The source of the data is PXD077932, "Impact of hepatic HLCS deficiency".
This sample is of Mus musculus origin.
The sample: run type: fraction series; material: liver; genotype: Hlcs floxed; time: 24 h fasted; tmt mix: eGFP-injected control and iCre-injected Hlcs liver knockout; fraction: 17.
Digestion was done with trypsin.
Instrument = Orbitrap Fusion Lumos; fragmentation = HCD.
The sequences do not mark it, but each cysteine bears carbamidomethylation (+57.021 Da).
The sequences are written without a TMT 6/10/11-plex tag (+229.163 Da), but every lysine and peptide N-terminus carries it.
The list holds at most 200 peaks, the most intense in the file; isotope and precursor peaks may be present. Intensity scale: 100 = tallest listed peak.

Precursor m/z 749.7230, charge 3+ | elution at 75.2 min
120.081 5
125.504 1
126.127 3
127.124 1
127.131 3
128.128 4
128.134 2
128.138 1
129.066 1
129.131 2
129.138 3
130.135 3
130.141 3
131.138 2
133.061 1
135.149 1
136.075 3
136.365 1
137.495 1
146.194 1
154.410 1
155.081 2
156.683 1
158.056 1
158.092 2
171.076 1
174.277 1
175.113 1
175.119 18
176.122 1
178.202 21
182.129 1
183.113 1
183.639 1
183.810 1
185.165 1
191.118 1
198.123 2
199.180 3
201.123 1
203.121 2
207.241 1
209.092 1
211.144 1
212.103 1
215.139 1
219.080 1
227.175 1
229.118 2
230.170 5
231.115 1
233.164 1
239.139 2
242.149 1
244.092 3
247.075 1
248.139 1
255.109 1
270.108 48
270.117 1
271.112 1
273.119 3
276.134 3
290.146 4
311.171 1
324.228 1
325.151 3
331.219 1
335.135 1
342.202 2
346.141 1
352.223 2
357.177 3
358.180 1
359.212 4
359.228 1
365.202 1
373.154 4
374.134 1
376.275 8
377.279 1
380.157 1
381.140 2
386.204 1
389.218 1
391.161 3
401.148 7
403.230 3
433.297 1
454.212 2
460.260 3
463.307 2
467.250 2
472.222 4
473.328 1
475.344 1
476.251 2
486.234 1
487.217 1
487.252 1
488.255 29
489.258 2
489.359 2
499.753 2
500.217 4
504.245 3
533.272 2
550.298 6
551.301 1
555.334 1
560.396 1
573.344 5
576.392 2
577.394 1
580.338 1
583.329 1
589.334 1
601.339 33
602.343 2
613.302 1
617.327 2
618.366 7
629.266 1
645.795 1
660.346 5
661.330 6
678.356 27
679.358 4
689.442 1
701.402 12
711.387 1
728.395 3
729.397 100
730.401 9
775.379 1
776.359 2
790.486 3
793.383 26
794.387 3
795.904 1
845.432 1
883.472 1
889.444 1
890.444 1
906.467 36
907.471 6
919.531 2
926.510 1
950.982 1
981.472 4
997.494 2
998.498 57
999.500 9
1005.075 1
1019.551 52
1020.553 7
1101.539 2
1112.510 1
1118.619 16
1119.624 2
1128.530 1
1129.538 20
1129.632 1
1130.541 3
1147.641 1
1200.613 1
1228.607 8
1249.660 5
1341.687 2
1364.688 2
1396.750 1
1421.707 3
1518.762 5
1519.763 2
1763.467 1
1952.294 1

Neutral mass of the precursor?
It is 2246.147 Da, since (m/z − 1.00728) × 3 gives that value.

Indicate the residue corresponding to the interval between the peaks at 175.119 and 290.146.
Spacing 115.027 -> aspartate (D), residue mass 115.027.

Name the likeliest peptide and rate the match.
EEIQPGDMVIIDQFIDR - confident

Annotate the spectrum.
ion	m/z
immonium F	120.081
reporter	126.127
reporter	127.124
reporter	127.131
reporter	128.128
reporter	128.134
reporter	128.138
reporter	129.131
reporter	129.138
reporter	130.135
reporter	130.141
reporter	131.138
internal PG	155.081
y1-NH3	158.092
y1	175.119
y1+i	176.122
internal II-CO	199.180
internal ID-CO	201.123
internal MV-CO	203.121
internal DM-CO	219.080
internal II	227.175
internal ID	229.118
whole tag	230.170
internal MV	231.115
internal IQ	242.149
internal DQ	244.092
internal DM	247.075
internal QF-CO	248.139
internal PGD	270.108
internal PGD+i	271.112
y2-NH3	273.119
internal QF	276.134
y2	290.146
a1	331.219
internal IID	342.202
internal DMV	346.141
internal IDQ	357.177
internal IDQ+i	358.180
b1	359.212
y3-NH3	386.204
internal QFI	389.218
internal DQF	391.161
internal PGDM	401.148
y3	403.230
a2	460.260
b2	488.255
b2+i	489.258
internal PGDMV	500.217
internal IDQF	504.245
y4-NH3	533.272
y4	550.298
y4+i	551.301
a3	573.344
b3-H2O	583.329
b3	601.339
b3+i	602.343
internal PGDMVI	613.302
y5-H2O	660.346
y5-NH3	661.330
y5	678.356
y5+i	679.358
a4	701.402
b4-H2O	711.387
b4	729.397
b4+i	730.401
y6-H2O	775.379
y6-NH3	776.359
y6	793.383
y6+i	794.387
b6	883.472
y7-NH3	889.444
y7-NH3+i	890.444
y7	906.467
y7+i	907.471
b7-NH3	981.472
b7	998.498
b7+i	999.500
y8	1019.551
y8+i	1020.553
a8	1101.539
b8-NH3	1112.510
y9	1118.619
y9+i	1119.624
b8	1129.538
b8+i	1130.541
a9	1200.613
b9	1228.607
y10	1249.660
b10	1341.687
y11	1364.688
y12	1421.707
y13	1518.762
y13+i	1519.763

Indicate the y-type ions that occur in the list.
y1, y2, y3, y4, y5, y6, y7, y8, y9, y10, y11, y12 and y13.

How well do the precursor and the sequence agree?
Since the calculated m/z is 749.7225, the error works out to +0.7 ppm.

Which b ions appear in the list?
b1, b2, b3, b4, b6, b7, b8, b9 and b10.

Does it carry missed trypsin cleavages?
Missed sites: 0.